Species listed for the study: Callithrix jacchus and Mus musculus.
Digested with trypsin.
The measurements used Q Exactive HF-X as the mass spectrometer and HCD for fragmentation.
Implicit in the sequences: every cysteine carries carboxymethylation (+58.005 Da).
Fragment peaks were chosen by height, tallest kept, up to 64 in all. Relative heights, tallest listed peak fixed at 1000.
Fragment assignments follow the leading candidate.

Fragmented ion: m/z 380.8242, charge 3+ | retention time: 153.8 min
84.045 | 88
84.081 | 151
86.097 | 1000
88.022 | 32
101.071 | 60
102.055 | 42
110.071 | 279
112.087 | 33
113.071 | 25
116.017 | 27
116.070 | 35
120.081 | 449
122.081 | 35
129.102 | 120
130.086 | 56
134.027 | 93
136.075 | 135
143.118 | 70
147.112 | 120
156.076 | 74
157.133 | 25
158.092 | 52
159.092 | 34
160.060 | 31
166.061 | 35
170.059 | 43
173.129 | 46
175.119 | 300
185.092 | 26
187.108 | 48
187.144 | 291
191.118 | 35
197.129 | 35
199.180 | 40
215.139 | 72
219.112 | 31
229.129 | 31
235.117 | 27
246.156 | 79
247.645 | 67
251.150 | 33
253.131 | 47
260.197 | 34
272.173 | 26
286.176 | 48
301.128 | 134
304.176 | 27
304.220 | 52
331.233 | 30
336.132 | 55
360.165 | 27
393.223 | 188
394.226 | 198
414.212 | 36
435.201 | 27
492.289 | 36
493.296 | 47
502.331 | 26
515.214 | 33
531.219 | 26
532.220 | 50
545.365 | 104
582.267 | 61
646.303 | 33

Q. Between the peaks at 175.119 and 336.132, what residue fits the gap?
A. It works out to 161.013, which fits cysteine (C) with carboxymethylation (residue mass 161.015).

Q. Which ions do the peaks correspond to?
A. H immonium at 110.071, R-NH3 immonium at 112.087, F immonium at 120.081, a1 at 134.027, Y immonium at 136.075, y1-NH3 at 158.092, y1 at 175.119, y2 at 336.132, y5++ at 360.165, y3 at 435.201, y4 at 582.267

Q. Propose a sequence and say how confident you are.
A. CPYHFVCR (confidence 99%)

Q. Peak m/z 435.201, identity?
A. m/z 435.201 is assigned as y3, that is, the last 3 residues (VCR), charge 1+.

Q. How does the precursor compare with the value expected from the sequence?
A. -1.8 ppm, based on a calculated m/z of 380.8249.